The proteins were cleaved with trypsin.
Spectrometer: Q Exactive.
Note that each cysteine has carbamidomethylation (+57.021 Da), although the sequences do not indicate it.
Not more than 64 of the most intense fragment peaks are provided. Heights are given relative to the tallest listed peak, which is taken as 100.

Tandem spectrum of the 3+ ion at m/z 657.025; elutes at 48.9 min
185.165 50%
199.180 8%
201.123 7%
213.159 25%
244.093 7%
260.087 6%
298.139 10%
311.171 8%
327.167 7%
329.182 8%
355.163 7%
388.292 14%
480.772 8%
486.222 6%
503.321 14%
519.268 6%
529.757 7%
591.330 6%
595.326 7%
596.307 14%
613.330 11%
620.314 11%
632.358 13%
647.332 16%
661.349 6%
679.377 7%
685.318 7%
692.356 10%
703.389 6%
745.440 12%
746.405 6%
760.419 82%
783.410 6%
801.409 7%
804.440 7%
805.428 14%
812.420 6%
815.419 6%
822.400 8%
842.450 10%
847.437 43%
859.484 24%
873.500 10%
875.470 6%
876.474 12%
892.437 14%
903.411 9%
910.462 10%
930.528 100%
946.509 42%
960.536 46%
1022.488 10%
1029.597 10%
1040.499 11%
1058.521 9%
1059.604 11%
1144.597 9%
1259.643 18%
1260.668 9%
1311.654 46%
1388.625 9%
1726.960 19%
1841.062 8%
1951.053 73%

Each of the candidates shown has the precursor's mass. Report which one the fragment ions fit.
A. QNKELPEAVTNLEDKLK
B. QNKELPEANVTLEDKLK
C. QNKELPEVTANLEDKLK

Answer: A
Count the b and y ions that match: 11 for A, 8 for B and 8 for C.

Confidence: confident
Assigned peaks: 960.54 y8, 859.48 y7, 1726.96 y15, 503.32 y4, 388.29 y3, 596.31 b5-NH3, 632.36 y5, 745.44 y6, 1059.60 y9, 613.33 b5, 298.14 int. PEA, 910.46 b8, 480.77 y8++, 311.17 int. TNL-H2O, 822.40 b7-NH3, 329.18 int. TNL, 595.33 b5-H2O
Likely interfering peptide: VLADGIQKTQDTVDDVGIGAEDIKK (4+), giving 213.16 b2, 760.42 y7, 873.50 y8, 930.53 y9, 1029.60 y10, 1259.64 y12